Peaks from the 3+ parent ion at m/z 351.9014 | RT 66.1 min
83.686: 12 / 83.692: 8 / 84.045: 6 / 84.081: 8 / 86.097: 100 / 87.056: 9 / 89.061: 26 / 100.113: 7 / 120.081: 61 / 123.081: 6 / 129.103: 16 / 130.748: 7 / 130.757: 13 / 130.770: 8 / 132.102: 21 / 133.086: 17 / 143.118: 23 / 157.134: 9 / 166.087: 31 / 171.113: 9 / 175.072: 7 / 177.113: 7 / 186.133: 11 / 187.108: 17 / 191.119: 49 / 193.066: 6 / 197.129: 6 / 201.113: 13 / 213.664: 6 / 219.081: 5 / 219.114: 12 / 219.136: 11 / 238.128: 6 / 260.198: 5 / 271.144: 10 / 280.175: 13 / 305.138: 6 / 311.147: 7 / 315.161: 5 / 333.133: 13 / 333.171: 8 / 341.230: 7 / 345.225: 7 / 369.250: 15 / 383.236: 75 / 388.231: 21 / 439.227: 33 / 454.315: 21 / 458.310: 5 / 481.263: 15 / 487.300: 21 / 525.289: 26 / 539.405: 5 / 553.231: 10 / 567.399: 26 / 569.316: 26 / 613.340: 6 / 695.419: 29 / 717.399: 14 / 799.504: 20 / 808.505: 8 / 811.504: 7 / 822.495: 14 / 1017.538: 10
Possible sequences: {"ARIILVNVR": 0.75, "LARLLRGAAL": 0.25}
Another sequence also explains some of the peaks.
Labelled peaks (top candidate): {"86.097": "immonium L/I", "567.399": "b5", "388.231": "y3", "487.300": "y4", "454.315": "b4", "87.056": "immonium N", "341.230": "b3", "539.405": "a5"}

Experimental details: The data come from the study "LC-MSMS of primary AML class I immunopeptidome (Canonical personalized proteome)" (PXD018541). The origin of the sample is Homo sapiens. Sample details: material: xenograft tumor from NSG mouse; clinical group: acute myeloid leukemia; extract: MHC class I peptides. These peptides were analyzed without prior protease digestion. Instrument = Q Exactive HF.